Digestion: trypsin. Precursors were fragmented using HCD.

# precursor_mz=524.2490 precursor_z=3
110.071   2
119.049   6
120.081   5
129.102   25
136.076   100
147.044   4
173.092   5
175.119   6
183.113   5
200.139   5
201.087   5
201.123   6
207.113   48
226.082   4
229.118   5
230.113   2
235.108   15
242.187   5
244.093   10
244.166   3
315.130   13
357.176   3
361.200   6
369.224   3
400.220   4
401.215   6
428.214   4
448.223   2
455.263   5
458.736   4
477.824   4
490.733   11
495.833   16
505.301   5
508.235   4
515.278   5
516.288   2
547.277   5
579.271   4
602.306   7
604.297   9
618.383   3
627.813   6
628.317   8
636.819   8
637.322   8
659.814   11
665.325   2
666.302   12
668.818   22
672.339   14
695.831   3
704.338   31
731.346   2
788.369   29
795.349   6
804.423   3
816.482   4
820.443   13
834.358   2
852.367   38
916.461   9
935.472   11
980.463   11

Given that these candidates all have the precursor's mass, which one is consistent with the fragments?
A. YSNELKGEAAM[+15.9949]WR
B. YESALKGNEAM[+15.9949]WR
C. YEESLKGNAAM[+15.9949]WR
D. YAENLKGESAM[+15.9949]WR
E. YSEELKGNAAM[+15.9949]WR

D, which is YAENLKGESAM[+15.9949]WR. The counts of b and y ions that match are 5 for A, 5 for B, 5 for C, 14 for D and 5 for E.

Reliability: 99%
What each peak is:
136.076  immonium Y
207.113  a2
852.367  y7
704.338  y12²⁺
788.369  y7-CH4SO
668.818  y11²⁺
235.108  b2
672.339  y12-CH4SO²⁺
315.130  int. AEN
666.302  y5
980.463  y8
490.733  y8²⁺
659.814  y11-H2O²⁺
244.093  int. EN
916.461  y8-CH4SO
604.297  y10²⁺
637.322  y11-CH4SO²⁺ 13C
636.819  y11-CH4SO²⁺
602.306  y5-CH4SO
175.119  y1
795.349  y6
361.200  y2
242.187  int. LK
173.092  int. AE-CO
515.278  y9-CH4SO²⁺
547.277  y9²⁺
201.087  int. AE
579.271  y4
458.736  y8-CH4SO²⁺
226.082  int. EN-H2O
428.214  int. AENL
508.235  y3
695.831  y12-NH3²⁺
357.176  int. ENL
731.346  y6-CH4SO
834.358  y7-H2O